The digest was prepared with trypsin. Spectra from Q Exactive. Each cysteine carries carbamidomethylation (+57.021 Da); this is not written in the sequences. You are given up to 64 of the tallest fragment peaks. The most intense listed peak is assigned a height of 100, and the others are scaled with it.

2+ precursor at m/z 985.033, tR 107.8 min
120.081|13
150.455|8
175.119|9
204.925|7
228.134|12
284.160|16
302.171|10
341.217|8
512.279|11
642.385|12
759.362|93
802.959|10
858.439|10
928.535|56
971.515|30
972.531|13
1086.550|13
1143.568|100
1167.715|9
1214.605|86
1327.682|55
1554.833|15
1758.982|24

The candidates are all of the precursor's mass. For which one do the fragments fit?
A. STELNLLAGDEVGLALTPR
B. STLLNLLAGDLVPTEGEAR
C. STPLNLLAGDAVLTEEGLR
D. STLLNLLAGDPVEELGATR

B; STLLNLLAGDLVPTEGEAR.

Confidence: 99%
Labelled peaks: 175.119 is y1 | 228.134 is int LN | 284.160 is b3-H2O | 302.171 is b3 | 341.217 is int LLN | 512.279 is b5-NH3 | 642.385 is b6 | 759.362 is y7 | 858.439 is y8 | 971.515 is y9 | 1086.550 is y10 | 1143.568 is y11 | 1214.605 is y12 | 1327.682 is y13 | 1554.833 is y15